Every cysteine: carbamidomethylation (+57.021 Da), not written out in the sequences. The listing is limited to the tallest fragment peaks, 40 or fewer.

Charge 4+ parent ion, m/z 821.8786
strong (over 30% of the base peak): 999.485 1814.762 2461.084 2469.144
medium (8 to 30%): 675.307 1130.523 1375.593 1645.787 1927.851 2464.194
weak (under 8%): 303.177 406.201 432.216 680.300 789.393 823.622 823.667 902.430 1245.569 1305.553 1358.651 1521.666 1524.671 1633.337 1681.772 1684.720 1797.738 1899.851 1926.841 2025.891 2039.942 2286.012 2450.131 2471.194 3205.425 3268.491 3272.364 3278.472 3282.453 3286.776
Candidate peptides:
1. ADNNFNKEQQNAFYEILN[Deamidated]MPNLNEEQR | 80%
Peak labels: 303.177 = y2; 432.216 = y3; 675.307 = y5; 902.430 = y7; 999.485 = y8; 1130.523 = y9; 1521.666 = b13; 1684.720 = b14; 1926.841 = b16; 2039.942 = b17; 2286.012 = b19

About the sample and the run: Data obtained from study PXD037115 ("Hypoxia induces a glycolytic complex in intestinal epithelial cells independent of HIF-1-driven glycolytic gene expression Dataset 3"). The sample material stems from Homo sapiens. The study asks how hypoxia promotes glycolysis beyond HIF-1-driven transcription of glycolytic enzymes. Rate-limiting glycolytic enzymes were immunoprecipitated from Caco-2 intestinal epithelial cells kept in normoxia or hypoxia (1% O2), and their interactomes were analysed by mass spectrometry. Experimental condition: strain: Caco-2; material: cells. Protease used: trypsin. Run on Q Exactive. Note that fragments of known charge are reported as if singly charged.